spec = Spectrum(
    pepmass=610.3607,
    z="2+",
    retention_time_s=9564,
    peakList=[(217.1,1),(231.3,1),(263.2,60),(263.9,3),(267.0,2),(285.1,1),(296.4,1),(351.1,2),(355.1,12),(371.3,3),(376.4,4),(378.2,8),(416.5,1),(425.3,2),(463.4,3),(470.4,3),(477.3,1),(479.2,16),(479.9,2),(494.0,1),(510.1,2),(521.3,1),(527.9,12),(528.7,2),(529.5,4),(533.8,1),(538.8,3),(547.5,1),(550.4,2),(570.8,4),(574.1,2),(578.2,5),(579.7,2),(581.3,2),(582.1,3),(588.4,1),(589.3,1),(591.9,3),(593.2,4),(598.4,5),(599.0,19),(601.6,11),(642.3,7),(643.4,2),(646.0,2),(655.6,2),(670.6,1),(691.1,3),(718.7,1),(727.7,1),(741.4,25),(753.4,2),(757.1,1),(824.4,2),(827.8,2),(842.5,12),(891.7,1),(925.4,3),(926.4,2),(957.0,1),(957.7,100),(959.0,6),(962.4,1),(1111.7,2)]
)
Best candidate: [TMT6plex]-VSILVTDPF
Chance of being right: 99%
Alternatives: nothing close
Modifications: a TMT 6/10/11-plex tag on the N-terminus
Calculated monoisotopic mass: 1218.7063 Da
Bond coverage: 5 of 8
Precursor neutral mass: 1218.707 Da
Order not shown by the fragments: V1-I3, P8-F9
Matched peaks: {"y2": 263.2, "y3": 378.2, "y4": 479.2, "b3": 529.5, "y5": 578.2, "precursor-H2O^2": 601.6, "b4": 642.3, "b4+i": 643.4, "y6": 691.1, "b5": 741.4, "b6": 842.5, "b7": 957.7}

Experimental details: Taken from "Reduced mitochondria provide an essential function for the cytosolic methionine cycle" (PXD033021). The sample was sourced from Paratrimastix pyriformis. Sample conditions: material: cells; tmt channels: differential centrifugation subcellular fractions (LOPIT). Peptides were generated by digestion with trypsin. The instrument in this experiment was Orbitrap Fusion; ions were fragmented by CID. Fragments were measured at unit resolution, so match them within 0.5 m/z.